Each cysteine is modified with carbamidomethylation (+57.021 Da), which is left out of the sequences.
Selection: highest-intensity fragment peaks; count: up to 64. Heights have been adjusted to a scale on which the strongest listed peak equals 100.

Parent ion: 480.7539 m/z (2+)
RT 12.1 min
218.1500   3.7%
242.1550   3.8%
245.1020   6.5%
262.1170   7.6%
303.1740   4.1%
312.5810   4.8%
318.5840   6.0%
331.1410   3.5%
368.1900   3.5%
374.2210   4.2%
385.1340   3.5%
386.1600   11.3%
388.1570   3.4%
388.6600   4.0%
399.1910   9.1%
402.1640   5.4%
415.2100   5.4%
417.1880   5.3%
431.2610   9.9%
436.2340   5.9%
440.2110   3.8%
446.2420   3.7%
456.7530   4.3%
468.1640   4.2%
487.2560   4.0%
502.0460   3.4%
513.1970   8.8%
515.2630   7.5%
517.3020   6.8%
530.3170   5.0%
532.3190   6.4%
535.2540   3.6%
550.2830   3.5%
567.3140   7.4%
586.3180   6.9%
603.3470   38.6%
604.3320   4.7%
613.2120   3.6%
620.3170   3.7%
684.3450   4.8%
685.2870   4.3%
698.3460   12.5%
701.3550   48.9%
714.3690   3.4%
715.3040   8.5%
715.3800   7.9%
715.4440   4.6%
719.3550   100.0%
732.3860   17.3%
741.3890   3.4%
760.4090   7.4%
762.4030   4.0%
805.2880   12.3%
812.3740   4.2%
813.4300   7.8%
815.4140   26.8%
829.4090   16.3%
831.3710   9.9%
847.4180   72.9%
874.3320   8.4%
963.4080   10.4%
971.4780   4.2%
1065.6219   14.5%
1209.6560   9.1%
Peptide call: LQDSAEVAK (very likely, 95%)
Mods: none; Calculated mass: 959.4924 Da; Error: +0.9 ppm; Explained intensity: 41%; Protein: DNA ligase (ligA, A5FE87); Residues: 206-214; Residues whose order the peaks leave open: A5-V7, A8-K9
Peak assignments:
| m/z | ion |
|---|---|
| 719.3550 | y7 |
| 847.4180 | y8 |
| 701.3550 | y7-H2O |
| 829.4090 | y8-H2O |
| 586.3180 | y6-H2O |
| 517.3020 | y5 |
| 415.2100 | y8-H2O 2+ |
| 402.1640 | int QDSA |
| 604.3320 | y6 |
| 218.1500 | y2 |

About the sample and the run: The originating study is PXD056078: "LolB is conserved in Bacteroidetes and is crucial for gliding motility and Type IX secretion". Organism of origin: Flavobacterium johnsoniae. Outer membrane fractions of Flavobacterium johnsoniae wild type and lolA1 or lolB1 deletion strains grown in rich CYE medium were compared by label-free proteomics. The aim was to see which outer membrane proteins and lipoproteins, especially gliding and Type IX secretion components, depend on LolA1 and LolB1. Proteins were digested with trypsin. Spectra were acquired on timsTOF Pro.